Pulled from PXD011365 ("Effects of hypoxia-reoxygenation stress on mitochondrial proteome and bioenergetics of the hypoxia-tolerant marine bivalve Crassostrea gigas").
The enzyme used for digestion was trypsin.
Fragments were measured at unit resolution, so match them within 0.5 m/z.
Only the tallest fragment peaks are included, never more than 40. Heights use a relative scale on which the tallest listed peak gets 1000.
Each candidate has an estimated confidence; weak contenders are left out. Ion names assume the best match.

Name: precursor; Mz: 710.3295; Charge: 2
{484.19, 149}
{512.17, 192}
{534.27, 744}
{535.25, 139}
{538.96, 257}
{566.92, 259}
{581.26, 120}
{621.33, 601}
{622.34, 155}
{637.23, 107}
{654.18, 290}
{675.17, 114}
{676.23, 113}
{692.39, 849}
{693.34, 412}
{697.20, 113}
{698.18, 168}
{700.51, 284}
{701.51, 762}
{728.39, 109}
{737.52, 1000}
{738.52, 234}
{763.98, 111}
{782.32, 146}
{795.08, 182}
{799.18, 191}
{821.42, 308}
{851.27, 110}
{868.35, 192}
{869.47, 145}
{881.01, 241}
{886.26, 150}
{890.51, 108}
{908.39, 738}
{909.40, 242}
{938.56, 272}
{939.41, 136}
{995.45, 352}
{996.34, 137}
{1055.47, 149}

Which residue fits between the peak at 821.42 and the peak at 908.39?
The residue mass of serine (S) is 87.03, which matches the gap of 86.97.

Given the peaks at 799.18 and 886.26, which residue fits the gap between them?
Spacing 87.08 -> serine (S), residue mass 87.03.

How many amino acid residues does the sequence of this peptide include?
Residue count: 12.

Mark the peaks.
| m/z | ion |
|---|---|
| 484.19 | a4 |
| 512.17 | b4 |
| 534.27 | y4 |
| 535.25 | y4 iso1 |
| 581.26 | b5-H2O |
| 621.33 | y5 |
| 622.34 | y5 iso1 |
| 692.39 | y6 |
| 693.34 | y6 iso1 |
| 701.51 | precursor-H2O 2+ |
| 728.39 | b6 |
| 782.32 | b7-NH3 |
| 799.18 | b7 |
| 821.42 | y7 |
| 868.35 | b8-H2O |
| 886.26 | b8 |
| 908.39 | y8 |
| 909.40 | y8 iso1 |
| 1055.47 | y9 |

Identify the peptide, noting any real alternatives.
1. YSNFSEASPYVR	0.99

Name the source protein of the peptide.
EF-hand domain-containing protein (A0A8W8JXS6), residues 164 to 175.

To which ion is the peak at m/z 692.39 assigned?
The m/z 692.39 peak is y6, meaning the last 6 residues (ASPYVR), charge 1+.

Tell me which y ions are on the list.
y4, y5, y6, y7, y8 and y9.